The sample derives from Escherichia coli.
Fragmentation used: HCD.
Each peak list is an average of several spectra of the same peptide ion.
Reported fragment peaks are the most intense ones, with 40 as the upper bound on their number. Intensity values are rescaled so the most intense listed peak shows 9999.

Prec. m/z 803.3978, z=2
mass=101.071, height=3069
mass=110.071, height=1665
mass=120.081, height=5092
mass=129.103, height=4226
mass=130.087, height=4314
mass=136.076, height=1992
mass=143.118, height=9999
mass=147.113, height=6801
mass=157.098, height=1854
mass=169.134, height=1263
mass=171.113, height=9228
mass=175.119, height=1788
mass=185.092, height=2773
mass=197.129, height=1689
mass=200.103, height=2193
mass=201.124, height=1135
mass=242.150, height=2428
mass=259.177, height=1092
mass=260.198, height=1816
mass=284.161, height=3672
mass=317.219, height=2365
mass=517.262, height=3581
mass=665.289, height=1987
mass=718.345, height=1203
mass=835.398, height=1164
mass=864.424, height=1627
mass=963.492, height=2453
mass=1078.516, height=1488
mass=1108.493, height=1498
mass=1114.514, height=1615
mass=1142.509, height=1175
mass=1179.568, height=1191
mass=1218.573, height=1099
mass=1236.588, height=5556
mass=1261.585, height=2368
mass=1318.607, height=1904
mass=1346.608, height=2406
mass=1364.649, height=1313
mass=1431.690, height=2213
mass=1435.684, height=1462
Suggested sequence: GLAQGTDVSFGSFGLK and a sodium ion in place of a proton (+21.982 Da), position not fixed by the fragments
Estimated confidence: firm, 99%
Protein match: Large ribosomal subunit protein uL16 (rplP, P0ADY7)
Position in protein: 19-34
Peak assignments: 101.071 (Q immonium), 120.081 (F immonium), 129.103 (y1-H2O), 130.087 (y1-NH3), 143.118 (a2), 147.113 (y1), 171.113 (b2), 200.103 (AQ internal), 242.150 (b3), 260.198 (y2), 317.219 (y3), 665.289 (b7), 718.345 (y14²⁺), 1078.516 (y10), 1114.514 (a12), 1142.509 (b12), 1179.568 (y11), 1218.573 (y12-H2O), 1236.588 (y12), 1318.607 (a14), 1346.608 (b14), 1364.649 (y13), 1435.684 (y14)